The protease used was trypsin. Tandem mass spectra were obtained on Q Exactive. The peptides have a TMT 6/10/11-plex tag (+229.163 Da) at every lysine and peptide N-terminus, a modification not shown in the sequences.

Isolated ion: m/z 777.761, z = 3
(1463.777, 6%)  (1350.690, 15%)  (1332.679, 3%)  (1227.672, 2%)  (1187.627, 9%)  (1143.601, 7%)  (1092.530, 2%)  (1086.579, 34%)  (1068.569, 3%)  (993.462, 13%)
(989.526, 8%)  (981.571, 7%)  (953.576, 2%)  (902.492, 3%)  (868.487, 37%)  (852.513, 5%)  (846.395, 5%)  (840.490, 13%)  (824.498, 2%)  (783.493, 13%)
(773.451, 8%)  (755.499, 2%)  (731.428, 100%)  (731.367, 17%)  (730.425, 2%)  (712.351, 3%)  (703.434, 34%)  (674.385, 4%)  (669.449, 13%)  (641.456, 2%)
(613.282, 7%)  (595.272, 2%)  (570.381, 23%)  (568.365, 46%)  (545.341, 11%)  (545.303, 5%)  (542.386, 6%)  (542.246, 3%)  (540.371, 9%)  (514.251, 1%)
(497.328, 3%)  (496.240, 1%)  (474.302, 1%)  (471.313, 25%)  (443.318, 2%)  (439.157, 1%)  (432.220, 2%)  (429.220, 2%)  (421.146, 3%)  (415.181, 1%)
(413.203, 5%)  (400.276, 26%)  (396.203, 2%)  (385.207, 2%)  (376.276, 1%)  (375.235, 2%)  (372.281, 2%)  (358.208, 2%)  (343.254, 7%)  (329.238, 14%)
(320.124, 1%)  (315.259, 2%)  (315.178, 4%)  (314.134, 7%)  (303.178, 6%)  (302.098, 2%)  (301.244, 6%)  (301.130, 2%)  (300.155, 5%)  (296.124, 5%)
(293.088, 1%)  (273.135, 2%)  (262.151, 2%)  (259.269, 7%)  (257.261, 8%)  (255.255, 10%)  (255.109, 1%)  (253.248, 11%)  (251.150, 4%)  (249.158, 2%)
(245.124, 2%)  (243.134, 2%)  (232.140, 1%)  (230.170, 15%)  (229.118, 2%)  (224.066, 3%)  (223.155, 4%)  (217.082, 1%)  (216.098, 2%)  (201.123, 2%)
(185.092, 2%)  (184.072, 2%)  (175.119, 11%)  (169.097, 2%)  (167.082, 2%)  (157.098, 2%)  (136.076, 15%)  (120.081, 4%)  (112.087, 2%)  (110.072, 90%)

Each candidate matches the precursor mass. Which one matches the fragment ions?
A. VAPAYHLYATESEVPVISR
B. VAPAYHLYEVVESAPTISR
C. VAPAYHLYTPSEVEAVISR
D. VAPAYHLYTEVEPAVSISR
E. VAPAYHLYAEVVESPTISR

Option C: VAPAYHLYTPSEVEAVISR. b and y ion matches: 14 for A, 13 for B, 20 for C, 14 for D and 13 for E.

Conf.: confident, 99%
Peaks accounted for: 110.072 -> imm. H; 112.087 -> imm. R-17; 136.076 -> imm. Y; 157.098 -> int PS-28; 167.082 -> int PS-18; 169.097 -> int AP; 175.119 -> y1; 185.092 -> int PS; 201.123 -> int IS; 217.082 -> int SE; 223.155 -> int HL-28; 229.118 -> int EV; 230.170 -> cleaved tag; 245.124 -> y2-17; 251.150 -> int HL; 262.151 -> y2; 273.135 -> int YH-28; 296.124 -> int PSE-18; 300.155 -> int VEA; 301.130 -> int YH; 301.244 -> a1; 314.134 -> int PSE; 329.238 -> b1; 358.208 -> y3-17; 372.281 -> a2; 375.235 -> y3; 400.276 -> b2; 413.203 -> int PSEV; 415.181 -> int TPSE; 474.302 -> y4; 497.328 -> b3; 540.371 -> a4; 542.246 -> int PSEVE; 545.341 -> y5; 568.365 -> b4; 613.282 -> int PSEVEA; 674.385 -> y6; 703.434 -> a5; 731.428 -> b5; 773.451 -> y7; 840.490 -> a6; 868.487 -> b6; 902.492 -> y8; 953.576 -> a7; 981.571 -> b7; 989.526 -> y9; 1068.569 -> y10-18; 1086.579 -> y10; 1187.627 -> y11; 1227.672 -> b9-18; 1332.679 -> y12-18; 1350.690 -> y12; 1463.777 -> y13